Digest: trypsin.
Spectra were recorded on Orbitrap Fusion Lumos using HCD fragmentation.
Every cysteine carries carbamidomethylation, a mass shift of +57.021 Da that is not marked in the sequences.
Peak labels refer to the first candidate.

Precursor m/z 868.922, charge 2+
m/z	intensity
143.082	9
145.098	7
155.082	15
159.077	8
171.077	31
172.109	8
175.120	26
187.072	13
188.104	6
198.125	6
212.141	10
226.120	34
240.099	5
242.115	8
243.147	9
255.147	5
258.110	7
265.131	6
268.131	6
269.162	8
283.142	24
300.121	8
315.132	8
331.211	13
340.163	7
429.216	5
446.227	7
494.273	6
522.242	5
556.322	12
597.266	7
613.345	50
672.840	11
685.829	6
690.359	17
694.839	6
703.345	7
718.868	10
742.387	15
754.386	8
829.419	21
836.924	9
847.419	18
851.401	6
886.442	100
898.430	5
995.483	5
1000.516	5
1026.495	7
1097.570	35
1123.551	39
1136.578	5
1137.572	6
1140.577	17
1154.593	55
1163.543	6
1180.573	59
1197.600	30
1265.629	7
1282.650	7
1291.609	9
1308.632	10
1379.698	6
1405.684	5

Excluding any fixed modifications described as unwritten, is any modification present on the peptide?
Yes. Modification entry: citrullination on R9.

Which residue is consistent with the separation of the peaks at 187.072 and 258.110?
gap=71.038; residue=alanine (A); residue mass=71.037

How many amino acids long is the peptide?
18 residues in total.

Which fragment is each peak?
155.08 GP internal | 159.08 a2+ | 175.12 y1+ | 187.07 b2+ | 198.13 PQ-CO internal | 226.12 PQ internal | 240.10 b3-H2O+ | 255.15 PR[Deamidated] internal | 258.11 b3+ | 283.14 GPQ internal | 315.13 b4+ | 331.21 y3+ | 340.16 GPQG internal | 556.32 y5+ | 597.27 b7+ | 613.35 y6+ | 703.35 y14-NH3++ | 742.39 y7+ | 829.42 y8+ | 851.40 b9+ | 886.44 y9+ | 1026.50 y10-NH3+ | 1123.55 y11-NH3+ | 1140.58 y11+ | 1180.57 y12-NH3+ | 1197.60 y12+ | 1308.63 y13-NH3+ | 1405.68 y14-NH3+

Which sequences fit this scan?
GEAGPQGPR[Deamidated]GSEGPQGVR
Conf.: strong, 90%
Other contenders: none in contention

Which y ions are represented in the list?
y1, y3, y5, y6, y7, y8, y9, y11 and y12.

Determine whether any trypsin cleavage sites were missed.
Zero missed sites.

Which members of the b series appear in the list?
b2, b3, b4, b7 and b9.